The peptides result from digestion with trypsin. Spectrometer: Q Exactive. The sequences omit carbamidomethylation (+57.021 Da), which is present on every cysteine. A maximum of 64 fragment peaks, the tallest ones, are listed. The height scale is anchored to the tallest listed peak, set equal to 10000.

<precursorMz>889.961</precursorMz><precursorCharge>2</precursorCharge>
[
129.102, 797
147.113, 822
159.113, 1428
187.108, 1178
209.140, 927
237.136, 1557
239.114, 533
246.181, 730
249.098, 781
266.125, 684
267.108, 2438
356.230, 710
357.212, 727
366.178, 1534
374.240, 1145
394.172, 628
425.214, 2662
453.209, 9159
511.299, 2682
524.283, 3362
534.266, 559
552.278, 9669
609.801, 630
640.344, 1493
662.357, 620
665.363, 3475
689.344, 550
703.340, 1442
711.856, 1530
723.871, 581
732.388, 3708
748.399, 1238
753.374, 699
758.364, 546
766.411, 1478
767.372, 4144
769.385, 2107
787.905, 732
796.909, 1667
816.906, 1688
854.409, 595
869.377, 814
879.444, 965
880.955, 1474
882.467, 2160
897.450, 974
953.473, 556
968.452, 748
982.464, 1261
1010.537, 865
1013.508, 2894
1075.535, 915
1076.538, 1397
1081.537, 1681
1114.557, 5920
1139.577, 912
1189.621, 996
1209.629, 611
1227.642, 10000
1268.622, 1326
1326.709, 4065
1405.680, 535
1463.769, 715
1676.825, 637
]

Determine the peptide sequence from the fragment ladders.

At charge 2+, a precursor m/z of 889.961 gives a neutral mass of 1777.907 Da.

In the y series, reading runs from the C-terminus and begins at water plus a proton (19.018):
y1 147.113: +128.095 = K
y2 246.181: +99.068 = V
y3 374.240: +128.059 = Q
y4 511.299: +137.059 = H
y5 640.344: +129.045 = E
y6 769.385: +129.041 = E
y7 882.467: +113.082 = L/I
y8 1013.508: +131.041 = M
y9 1114.557: +101.049 = T
y10 1227.642: +113.085 = L/I
y11 1326.709: +99.067 = V
y12 1463.769: +137.060 = H
Subtract the last y ion from the whole peptide (MH+): 315.15 = a gap of unknown composition

Starting from a proton (1.007), the b series reads from the N-terminus:
b2 187.108: +186.101 = a gap that may be S + V (this step gives no order)
b4 453.209: +266.101 = a gap that may be E + H (this step gives no order)
b5 552.278: +99.069 = V
b6 665.363: +113.085 = L/I
b7 766.411: +101.048 = T
b8 897.450: +131.039 = M
b9 1010.537: +113.087 = L/I
b10 1139.577: +129.040 = E
b11 1268.622: +129.045 = E
b12 1405.680: +137.058 = H
The last b ion falls 355.22 short of MH+ minus water, which corresponds to a gap of unknown composition

b 187.108 plus y 1463.769 differs from the neutral mass plus two protons by 129.05 = E

These singly charged ions give only part of the sequence: {186.101}EHVLTMLEEHQVK. I and L are not distinguished.

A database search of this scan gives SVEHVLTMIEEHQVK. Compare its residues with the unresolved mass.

186.101: SV, 186.100 by calculation
Its calculated mass is 1777.903 Da, and the precursor gives 1777.907.

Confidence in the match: firm, 99%
Peak labels:
y1 147.113
y2 246.181
y3 374.240
y4 511.299
y5 640.344
y6 769.385
y7 882.467
y8 1013.508
y9 1114.557
y10 1227.642
y11 1326.709
y12 1463.769
y12(2+) 732.388
y13(2+) 796.909
b2 187.108
b4 453.209
b5 552.278
b6 665.363
b7 766.411
b8 897.450
b9 1010.537
b10 1139.577
b11 1268.622
b12 1405.680
b12(2+) 703.340
b13(2+) 767.372
b14(2+) 816.906
y1-18 129.102
y3-18 356.230
y3-17 357.212
y10-18 1209.629
y12-17(2+) 723.871
y13-18(2+) 787.905
b5-18 534.266
b7-18 748.399
b8-18 879.444
b13-18(2+) 758.364
a2 159.113
a4 425.214
a5 524.283
precursor-18(2+) 880.955
internal HV-28 209.140
internal HV 237.136
internal EH-28 239.114
internal EH-18 249.098
internal HQ 266.125
internal EH 267.108
internal VEH 366.178